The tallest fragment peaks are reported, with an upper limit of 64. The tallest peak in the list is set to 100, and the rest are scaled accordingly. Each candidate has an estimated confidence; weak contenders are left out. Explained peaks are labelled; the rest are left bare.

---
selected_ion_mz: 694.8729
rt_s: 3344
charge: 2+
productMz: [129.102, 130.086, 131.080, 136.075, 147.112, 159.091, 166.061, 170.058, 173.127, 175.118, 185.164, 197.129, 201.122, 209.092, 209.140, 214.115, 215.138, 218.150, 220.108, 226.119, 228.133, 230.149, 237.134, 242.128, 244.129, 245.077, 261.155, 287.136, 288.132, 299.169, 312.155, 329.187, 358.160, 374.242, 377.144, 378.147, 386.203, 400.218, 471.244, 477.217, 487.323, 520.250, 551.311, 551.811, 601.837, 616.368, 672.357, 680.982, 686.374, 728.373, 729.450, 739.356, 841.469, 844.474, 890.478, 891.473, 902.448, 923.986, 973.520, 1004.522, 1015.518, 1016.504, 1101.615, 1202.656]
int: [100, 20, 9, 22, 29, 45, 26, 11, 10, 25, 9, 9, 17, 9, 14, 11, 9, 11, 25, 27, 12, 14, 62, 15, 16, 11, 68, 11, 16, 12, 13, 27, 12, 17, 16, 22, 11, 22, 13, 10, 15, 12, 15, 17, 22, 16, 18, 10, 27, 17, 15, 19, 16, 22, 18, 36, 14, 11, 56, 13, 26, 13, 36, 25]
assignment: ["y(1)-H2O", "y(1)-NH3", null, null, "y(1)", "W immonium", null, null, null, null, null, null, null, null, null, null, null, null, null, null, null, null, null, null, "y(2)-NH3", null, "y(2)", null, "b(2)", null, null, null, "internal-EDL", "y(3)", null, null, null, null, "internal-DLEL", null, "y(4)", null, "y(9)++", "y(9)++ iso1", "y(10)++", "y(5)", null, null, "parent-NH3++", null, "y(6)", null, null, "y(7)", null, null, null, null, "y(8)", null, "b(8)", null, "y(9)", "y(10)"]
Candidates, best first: {"WTKEDLELINK": "99%"}
PTMs: none | Formula: C63H101N15O20 | Theoretical neutral mass: 1387.7347 Da | Mass error: -2.5 ppm | Intensity explained: 47% | Bonds covered: 10 of 10 | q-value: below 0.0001 | Protein's organism: Homo sapiens | Precursor neutral mass: 1387.731 Da | Order taken from the database: none

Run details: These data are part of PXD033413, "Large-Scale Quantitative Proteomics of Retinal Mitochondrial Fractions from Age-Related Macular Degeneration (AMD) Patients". Sample source (organism): Homo sapiens. Sample details: material: retinal pigment epithelium, organelle-enriched fraction; clinical group: early AMD (Minnesota Grading System stage 2). Enzymatic digestion was performed using trypsin. Instrument: Orbitrap Fusion Lumos.